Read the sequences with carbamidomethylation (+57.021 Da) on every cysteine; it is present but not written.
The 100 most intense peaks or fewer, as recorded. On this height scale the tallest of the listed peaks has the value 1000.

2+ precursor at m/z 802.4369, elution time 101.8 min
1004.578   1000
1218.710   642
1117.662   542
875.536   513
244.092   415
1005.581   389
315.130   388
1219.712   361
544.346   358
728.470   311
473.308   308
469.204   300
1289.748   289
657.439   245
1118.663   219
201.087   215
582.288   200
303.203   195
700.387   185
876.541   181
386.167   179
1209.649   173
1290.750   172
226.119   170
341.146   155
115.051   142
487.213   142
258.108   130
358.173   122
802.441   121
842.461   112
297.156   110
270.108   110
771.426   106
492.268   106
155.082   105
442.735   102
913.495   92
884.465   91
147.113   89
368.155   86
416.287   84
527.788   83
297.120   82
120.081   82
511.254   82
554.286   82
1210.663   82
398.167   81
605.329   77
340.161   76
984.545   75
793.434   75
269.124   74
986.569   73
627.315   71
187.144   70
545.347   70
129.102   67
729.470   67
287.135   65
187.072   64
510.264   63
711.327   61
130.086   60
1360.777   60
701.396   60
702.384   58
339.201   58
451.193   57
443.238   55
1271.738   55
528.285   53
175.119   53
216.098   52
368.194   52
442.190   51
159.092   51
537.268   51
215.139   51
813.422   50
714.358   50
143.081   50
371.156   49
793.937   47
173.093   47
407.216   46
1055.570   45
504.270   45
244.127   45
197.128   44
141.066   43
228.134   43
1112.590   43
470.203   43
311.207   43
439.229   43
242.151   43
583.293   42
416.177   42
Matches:
- GGEAATIEFAIAGLGVK: 0.99
PTMs: none
Theoretical neutral mass: 1602.8617 Da
Mass error: -1.5 ppm
Backbone bonds with an ion: 13 of 16
Precursor neutral mass: 1602.859 Da
Fragment ions:
* 115.051 = b2
* 120.081 = F immonium
* 129.102 = y1-18
* 130.086 = y1-17
* 143.081 = int AA
* 147.113 = y1
* 155.082 = int AT-18
* 173.093 = int AT
* 187.072 = int GE
* 187.144 = int TI-28
* 197.128 = int TI-18
* 201.087 = int EA
* 215.139 = int TI
* 216.098 = a3
* 226.119 = int AAT-18
* 228.134 = int GLG
* 242.151 = int IAG
* 244.092 = b3
* 244.127 = int AAT
* 258.108 = int GEA
* 287.135 = a4
* 297.120 = b4-18
* 303.203 = y3
* 315.130 = b4
* 358.173 = a5
* 368.155 = b5-18
* 386.167 = b5
* 416.287 = y4
* 469.204 = b6-18
* 470.203 = b6-18 isotope
* 473.308 = y5
* 487.213 = b6
* 544.346 = y6
* 545.347 = y6 isotope
* 582.288 = b7-18
* 583.293 = b7-18 isotope
* 711.327 = b8-18
* 728.470 = y8
* 729.470 = y8 isotope
* 793.434 = p-18^2+
* 793.937 = p-18^2+ isotope
* 802.441 = p^2+
* 875.536 = y9
* 876.541 = y9 isotope
* 986.569 = y10-18
* 1004.578 = y10
* 1005.581 = y10 isotope
* 1117.662 = y11
* 1118.663 = y11 isotope
* 1218.710 = y12
* 1219.712 = y12 isotope
* 1271.738 = y13-18
* 1289.748 = y13
* 1290.750 = y13 isotope
* 1360.777 = y14

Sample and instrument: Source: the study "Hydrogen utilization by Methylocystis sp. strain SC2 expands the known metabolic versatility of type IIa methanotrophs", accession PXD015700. Source organism: Methylocystis hydrogenophila. Peptides were produced with trypsin as the protease. Measurements were performed with Q Exactive as the instrument.